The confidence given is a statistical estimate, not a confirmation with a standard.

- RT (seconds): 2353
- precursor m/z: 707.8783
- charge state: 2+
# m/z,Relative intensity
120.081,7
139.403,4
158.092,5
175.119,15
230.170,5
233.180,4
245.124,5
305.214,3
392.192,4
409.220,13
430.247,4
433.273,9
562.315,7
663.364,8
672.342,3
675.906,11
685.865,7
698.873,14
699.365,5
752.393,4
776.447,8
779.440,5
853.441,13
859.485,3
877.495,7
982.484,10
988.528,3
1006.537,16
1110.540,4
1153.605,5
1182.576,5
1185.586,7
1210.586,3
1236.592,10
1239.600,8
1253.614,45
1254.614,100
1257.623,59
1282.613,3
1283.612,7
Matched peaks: y1 +R (175.119), y3 +FS (409.220), y6 +LTE (752.393), y7 +T (853.441), y8 +E (982.484), b1 +[+304.2071]-Q (433.273), b2 +E (562.315), b3 +T (663.364), b4 +L (776.447), b5 +T (877.495), b6 +E (1006.537), b7 +F (1153.605), y1-NH3 (158.092), y2-NH3 (245.124), y3-NH3 (392.192), b5-H2O (859.485), b6-H2O (988.528), precursor-H2O²⁺ (698.873), precursor-NH3²⁺ (699.365), imm(F) (120.081), cleaved tag (305.214)
Interpretation: [+304.2071]-QETLTEFSR
Match probability: 0.99
Modifications: a TMTpro tag on the N-terminus
Chemical formula: C55[13C]7H100N14[15N]2O21
Mass error: -0.3 ppm
Share of listed intensity explained: 36%
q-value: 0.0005
Species: Mus musculus
Observed mass: 1413.742 Da
Order not shown by the fragments: none

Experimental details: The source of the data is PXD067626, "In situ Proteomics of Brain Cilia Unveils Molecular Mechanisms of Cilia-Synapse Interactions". The sample under study is from Mus musculus. Experimental condition: extract: streptavidin-enriched biotinylated proteins; fraction: fraction 4. The digesting enzyme was trypsin. The peptide ions were fragmented by HCD.